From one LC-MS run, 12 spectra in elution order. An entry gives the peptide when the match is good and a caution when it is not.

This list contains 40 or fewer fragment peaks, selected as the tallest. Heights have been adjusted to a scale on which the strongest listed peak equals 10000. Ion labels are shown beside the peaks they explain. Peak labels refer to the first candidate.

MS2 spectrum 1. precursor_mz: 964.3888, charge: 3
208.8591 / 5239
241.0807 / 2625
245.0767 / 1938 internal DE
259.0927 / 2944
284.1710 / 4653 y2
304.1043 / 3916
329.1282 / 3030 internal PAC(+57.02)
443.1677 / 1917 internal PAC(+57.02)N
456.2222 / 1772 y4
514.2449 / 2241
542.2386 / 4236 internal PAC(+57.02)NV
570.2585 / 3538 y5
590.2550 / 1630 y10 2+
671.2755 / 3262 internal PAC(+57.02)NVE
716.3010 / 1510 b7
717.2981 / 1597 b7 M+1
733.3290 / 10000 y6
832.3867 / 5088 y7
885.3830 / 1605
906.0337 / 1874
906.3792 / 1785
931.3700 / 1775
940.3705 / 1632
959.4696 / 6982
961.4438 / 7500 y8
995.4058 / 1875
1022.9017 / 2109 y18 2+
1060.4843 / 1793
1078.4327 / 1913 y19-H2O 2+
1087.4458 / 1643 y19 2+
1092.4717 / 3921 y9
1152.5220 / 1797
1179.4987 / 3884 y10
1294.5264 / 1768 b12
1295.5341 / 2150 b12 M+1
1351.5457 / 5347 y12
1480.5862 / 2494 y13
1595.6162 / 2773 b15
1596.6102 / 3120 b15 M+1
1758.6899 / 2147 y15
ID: SSPAC(+57.02)NVEGQTYDEGDSMEVYNGDHK at M+2
Conf.: 90%
Not ruled out: SSPAC(+57.02)N(+0.98)VEGQTYDEGDSMEVYNGDHK at M+1 10%
The 1 Da shift has two readings: isotope or deamidation.
Mods: carbamidomethylation on C5 | Matched intensity: 69% | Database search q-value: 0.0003

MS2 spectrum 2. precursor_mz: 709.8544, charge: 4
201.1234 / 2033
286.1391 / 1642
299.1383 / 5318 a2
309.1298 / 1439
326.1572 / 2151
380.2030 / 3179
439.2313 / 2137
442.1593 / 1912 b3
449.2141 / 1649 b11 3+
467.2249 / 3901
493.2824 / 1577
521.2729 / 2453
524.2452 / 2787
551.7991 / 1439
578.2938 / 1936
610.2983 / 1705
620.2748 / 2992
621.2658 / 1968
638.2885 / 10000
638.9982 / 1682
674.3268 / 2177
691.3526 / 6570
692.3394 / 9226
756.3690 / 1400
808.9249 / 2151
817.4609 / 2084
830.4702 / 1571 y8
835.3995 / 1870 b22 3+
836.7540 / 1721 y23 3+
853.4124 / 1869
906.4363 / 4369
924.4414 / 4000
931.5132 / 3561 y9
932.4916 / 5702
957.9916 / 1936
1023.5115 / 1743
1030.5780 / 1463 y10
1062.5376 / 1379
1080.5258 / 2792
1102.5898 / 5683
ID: YYDLGLPHRDDTDDKVTVEAAEAIK at M+2
Conf.: 85%
Not ruled out: none found
Mods: none | Matched intensity: 16% | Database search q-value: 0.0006

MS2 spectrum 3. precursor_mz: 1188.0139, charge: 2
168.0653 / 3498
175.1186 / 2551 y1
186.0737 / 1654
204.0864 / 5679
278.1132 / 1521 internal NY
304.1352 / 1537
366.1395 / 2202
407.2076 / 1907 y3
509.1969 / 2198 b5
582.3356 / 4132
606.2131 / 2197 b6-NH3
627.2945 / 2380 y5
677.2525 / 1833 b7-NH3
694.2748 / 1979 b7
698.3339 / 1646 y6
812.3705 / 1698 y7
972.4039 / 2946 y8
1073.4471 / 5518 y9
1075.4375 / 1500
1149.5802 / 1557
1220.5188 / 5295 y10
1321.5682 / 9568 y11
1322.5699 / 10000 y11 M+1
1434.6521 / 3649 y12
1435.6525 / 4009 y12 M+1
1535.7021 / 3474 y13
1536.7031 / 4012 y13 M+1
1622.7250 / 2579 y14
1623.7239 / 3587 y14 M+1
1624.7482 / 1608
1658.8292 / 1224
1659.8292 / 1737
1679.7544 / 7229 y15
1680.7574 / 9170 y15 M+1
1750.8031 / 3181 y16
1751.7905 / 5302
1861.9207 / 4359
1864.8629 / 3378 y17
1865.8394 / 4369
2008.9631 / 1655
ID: SGSNYNAGSTITFTC(+57.02)NAGYTMR at M+2
Conf.: 95%
Not ruled out: none found
Mods: carbamidomethylation on C15 | Matched intensity: 70% | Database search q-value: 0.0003

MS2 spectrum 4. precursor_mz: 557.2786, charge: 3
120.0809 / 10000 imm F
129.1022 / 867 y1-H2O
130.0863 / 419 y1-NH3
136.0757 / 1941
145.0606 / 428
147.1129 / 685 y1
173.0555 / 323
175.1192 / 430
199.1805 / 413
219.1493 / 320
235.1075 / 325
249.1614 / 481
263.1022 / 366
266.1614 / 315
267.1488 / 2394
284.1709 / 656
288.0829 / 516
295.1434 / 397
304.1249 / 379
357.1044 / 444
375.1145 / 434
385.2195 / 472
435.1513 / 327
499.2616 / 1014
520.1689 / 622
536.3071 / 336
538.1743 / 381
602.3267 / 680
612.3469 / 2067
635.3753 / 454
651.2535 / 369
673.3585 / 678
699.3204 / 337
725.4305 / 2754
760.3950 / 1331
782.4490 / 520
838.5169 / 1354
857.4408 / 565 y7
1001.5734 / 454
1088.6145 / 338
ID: FQHAN(+0.98)TLTTVDFFK
Conf.: 30%
Not ruled out: FQHANTLTTVDFFK at M+1 25%; FEIEHAHHGLSAGHK 15%; FQ(+0.98)HANTLTTVDFFK 5%

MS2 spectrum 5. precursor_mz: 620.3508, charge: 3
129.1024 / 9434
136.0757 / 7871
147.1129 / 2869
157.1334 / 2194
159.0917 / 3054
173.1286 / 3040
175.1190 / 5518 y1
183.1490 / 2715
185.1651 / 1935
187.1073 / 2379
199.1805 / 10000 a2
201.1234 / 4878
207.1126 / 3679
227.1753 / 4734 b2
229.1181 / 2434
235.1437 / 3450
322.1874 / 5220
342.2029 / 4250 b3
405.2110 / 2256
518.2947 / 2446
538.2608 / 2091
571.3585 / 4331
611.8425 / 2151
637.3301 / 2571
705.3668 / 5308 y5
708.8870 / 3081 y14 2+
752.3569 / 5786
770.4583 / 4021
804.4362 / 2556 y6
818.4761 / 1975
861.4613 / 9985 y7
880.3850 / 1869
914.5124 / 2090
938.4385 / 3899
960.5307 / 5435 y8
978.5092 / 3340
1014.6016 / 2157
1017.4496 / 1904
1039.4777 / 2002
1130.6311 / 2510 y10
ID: ILDVGAGTGLVGVELC(+57.02)KR at M+2
Conf.: 99%
Not ruled out: none found
Mods: carbamidomethylation on C16 | Matched intensity: 35% | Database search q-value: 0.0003

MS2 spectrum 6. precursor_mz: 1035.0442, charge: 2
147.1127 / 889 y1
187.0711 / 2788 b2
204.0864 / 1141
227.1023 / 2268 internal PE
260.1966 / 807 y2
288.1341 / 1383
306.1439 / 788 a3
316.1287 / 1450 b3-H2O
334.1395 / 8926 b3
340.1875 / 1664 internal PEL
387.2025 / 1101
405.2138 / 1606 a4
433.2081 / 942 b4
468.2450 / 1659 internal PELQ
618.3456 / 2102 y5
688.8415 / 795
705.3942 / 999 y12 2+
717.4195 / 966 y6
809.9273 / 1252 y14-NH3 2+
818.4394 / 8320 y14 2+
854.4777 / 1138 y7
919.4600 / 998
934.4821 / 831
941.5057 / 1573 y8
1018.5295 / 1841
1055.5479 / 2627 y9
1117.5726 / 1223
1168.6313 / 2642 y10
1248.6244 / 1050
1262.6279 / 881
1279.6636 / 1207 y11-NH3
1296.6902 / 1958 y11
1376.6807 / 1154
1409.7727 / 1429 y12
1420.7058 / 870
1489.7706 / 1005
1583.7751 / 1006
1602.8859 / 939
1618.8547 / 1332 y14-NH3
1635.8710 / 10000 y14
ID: EGFVPELQLNSHVTEQLK at M+1
Conf.: 99%
Not ruled out: none found
Mods: none | Matched intensity: 79% | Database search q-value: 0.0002

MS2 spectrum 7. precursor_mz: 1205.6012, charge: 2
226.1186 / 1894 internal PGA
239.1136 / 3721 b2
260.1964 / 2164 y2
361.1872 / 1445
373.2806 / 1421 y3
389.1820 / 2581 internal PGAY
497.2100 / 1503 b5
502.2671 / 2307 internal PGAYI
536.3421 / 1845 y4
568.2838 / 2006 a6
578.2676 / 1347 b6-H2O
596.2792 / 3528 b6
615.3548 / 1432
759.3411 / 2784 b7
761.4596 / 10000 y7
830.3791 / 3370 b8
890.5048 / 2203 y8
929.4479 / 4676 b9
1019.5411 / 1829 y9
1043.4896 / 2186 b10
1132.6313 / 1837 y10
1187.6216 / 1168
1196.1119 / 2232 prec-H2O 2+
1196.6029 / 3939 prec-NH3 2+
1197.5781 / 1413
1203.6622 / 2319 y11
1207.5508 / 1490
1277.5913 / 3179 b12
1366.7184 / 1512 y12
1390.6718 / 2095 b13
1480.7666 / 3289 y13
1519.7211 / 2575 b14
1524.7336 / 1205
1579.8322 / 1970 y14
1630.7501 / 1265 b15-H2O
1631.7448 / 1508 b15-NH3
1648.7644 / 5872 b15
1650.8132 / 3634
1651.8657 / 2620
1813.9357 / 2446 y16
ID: HTGSNVYAVNYALEEPGAYILK at M+1
Conf.: 99%
Not ruled out: none found
Mods: none | Matched intensity: 86% | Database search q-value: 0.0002

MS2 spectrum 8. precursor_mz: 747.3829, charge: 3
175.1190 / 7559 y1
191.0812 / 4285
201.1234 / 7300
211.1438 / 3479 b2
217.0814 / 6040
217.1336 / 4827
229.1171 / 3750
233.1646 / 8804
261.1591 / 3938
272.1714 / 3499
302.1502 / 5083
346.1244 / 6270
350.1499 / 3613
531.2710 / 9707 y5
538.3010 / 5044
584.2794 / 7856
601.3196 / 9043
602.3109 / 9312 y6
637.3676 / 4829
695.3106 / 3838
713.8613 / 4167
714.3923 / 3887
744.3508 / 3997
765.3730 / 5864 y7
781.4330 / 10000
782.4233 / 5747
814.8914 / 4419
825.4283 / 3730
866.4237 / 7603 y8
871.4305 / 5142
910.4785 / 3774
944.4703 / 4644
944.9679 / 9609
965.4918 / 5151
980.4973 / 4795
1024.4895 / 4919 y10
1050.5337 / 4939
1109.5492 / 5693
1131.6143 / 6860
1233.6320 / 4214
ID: LPDSVLTASSMLSATYAPGMAR at M+1
Conf.: 45%
Not ruled out: IPDSVLTASSMLSATYAPGMAR at M+1 45%
Mass alone cannot separate the I and L versions.

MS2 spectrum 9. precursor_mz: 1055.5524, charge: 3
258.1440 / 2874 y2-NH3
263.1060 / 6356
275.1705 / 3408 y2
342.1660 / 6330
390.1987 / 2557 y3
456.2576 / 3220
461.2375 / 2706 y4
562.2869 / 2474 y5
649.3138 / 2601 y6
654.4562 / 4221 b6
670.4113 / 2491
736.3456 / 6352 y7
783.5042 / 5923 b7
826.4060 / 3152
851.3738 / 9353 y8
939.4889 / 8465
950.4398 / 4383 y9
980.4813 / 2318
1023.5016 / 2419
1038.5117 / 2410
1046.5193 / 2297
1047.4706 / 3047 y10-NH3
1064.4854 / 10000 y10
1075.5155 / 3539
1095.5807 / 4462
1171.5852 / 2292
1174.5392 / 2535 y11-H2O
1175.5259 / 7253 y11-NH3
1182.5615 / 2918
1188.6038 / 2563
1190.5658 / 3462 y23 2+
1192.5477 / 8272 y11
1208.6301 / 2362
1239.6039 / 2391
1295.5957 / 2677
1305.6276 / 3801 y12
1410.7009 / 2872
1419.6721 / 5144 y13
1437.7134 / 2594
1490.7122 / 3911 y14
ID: IKISLVEPGPVGTSFFANIQNVDSSTADQK at M+2
Conf.: 99%
Not ruled out: none found
Mods: none | Matched intensity: 58% | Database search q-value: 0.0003

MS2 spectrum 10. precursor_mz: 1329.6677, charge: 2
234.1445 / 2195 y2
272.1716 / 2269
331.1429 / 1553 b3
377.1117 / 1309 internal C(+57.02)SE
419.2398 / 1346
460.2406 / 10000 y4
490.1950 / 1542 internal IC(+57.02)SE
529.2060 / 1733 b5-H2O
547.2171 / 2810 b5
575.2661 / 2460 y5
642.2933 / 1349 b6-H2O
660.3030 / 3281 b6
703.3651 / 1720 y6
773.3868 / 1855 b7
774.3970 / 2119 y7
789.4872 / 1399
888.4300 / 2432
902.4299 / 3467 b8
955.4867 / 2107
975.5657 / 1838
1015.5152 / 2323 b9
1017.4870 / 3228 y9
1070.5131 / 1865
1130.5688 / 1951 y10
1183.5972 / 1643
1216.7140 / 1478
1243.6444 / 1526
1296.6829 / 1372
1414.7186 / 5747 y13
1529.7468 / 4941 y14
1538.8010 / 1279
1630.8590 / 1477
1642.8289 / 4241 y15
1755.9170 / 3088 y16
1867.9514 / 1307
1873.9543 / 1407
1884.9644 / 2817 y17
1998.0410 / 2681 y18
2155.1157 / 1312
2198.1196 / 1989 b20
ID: GIC(+57.02)SEILELLDGNLIENAKDPESK at M+1
Conf.: 99%
Not ruled out: none found
Mods: carbamidomethylation on C3 | Matched intensity: 73% | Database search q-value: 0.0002

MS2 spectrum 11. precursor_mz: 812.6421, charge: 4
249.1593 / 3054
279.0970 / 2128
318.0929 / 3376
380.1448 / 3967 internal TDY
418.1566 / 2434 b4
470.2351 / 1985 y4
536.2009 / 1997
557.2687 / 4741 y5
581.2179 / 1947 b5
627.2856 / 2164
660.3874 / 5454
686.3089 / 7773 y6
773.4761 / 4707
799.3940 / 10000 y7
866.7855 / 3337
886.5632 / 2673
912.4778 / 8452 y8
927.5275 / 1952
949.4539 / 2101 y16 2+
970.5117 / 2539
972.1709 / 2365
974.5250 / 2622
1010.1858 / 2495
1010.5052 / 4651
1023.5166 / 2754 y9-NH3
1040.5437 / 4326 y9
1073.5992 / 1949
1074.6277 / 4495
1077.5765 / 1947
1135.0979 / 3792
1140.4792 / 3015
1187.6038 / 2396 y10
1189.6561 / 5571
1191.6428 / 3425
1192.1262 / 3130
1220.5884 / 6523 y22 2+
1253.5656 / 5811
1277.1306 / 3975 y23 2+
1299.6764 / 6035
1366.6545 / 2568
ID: SNTDYIIGADSVLHESEDLFQLIESHEGK at M+1
Conf.: 90%
Not ruled out: none found
Mods: none | Matched intensity: 42% | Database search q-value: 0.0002

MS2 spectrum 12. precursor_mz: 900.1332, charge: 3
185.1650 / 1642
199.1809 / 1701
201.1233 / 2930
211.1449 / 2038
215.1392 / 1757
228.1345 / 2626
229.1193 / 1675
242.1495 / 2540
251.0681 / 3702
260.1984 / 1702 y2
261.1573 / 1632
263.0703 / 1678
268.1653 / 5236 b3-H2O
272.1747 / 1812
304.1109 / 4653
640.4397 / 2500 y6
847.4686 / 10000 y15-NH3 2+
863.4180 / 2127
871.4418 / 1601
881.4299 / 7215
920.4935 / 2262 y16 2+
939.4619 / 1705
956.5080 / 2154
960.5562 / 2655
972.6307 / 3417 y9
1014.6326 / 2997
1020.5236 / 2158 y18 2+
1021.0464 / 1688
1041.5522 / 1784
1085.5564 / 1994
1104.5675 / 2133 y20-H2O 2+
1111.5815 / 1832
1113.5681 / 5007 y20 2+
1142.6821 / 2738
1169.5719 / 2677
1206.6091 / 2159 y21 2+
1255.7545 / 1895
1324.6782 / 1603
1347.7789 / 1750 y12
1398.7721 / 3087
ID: ATLWGEEAETFDEFVGKFPVLALK at M+1
Conf.: 90%
Not ruled out: none found
Mods: none | Matched intensity: 35% | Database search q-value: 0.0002

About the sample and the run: Species of origin: Pocillopora acuta. The digest was prepared with trypsin. MS instrument: Q Exactive HF | fragmentation: HCD.